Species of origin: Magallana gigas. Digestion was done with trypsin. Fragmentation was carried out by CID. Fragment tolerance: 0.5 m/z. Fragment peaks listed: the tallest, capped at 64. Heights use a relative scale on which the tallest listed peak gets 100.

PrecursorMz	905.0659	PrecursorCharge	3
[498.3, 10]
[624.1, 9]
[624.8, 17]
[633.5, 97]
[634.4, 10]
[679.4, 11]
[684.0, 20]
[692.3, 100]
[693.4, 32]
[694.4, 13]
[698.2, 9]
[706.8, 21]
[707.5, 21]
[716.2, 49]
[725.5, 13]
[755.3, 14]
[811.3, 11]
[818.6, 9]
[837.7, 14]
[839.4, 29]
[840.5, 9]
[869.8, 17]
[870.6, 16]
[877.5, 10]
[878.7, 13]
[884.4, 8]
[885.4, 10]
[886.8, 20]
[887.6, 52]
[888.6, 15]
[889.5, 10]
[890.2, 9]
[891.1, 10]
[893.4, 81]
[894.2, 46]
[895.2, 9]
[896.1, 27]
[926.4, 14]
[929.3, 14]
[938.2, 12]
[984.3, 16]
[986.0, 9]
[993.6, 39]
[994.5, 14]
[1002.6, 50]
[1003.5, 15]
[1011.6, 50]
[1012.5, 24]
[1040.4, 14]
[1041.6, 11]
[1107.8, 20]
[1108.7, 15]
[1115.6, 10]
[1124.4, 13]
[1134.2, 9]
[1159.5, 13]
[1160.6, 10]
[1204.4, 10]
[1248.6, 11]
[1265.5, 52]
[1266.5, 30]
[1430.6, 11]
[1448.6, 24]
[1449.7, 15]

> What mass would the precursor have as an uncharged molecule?
2712.176 Da; that is (m/z − 1.00728) times 3.

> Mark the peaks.
692.3 -> y5; 633.5 -> y10++; 1265.5 -> y10; 1011.6 -> b18++; 1002.6 -> b18-H2O++; 693.4 -> y5 iso1; 1266.5 -> y10 iso1; 839.4 -> y6; 1448.6 -> b13; 684.0 -> y11++; 1449.7 -> b13 iso1; 1040.4 -> y8; 926.4 -> y7; 837.7 -> b15++; 1124.4 -> b20++; 1159.5 -> b10; 938.2 -> b17++; 1248.6 -> y10-NH3; 1041.6 -> y8 iso1; 1204.4 -> b21++; 1160.6 -> b10 iso1; 840.5 -> y6 iso1; 624.1 -> b11++

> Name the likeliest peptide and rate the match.
GAIEQHFNDFSTTPQNSFPQC[+57.0215]C[+57.0215]K
Estimated probability: 0.99

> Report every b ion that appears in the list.
b10, b11, b13, b15, b17, b18, b20 and b21.

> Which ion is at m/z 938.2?
The peak at m/z 938.2 is the ion b17++, which here means the first 17 residues (GAIEQHFNDFSTTPQNS), charge 2+.

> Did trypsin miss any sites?
No missed cleavages.